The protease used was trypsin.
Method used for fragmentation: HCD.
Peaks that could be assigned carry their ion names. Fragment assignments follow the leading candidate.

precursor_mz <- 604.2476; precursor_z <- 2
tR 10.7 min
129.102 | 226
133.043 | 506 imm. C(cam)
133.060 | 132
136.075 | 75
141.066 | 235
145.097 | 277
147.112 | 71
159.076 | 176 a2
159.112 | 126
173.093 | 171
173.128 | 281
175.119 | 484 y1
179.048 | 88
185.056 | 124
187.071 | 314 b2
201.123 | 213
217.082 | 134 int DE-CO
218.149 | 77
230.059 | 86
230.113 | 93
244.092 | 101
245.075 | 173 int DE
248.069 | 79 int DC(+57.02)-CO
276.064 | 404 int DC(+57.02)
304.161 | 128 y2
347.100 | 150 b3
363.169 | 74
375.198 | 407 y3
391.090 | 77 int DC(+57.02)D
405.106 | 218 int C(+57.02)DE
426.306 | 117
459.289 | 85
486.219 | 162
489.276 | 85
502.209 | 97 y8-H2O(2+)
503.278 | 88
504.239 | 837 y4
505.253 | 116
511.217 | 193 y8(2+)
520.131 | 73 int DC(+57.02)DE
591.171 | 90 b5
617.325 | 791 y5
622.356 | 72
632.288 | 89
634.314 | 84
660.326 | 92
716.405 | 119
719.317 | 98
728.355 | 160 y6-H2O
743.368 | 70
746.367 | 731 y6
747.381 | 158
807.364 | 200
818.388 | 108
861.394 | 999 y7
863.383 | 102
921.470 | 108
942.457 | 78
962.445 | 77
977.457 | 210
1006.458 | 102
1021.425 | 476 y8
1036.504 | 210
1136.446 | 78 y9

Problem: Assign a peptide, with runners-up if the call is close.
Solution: ADC(+57.02)DEIEAER (firm)

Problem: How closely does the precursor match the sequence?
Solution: Compared with the calculated m/z (604.2484), the error amounts to -1.4 ppm.

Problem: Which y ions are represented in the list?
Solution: y1, y2, y3, y4, y5, y6, y7, y8 and y9.

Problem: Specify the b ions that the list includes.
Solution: b2, b3 and b5.

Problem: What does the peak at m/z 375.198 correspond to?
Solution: mz=375.198; ion=y3; description=the last 3 residues (AER), charge 1+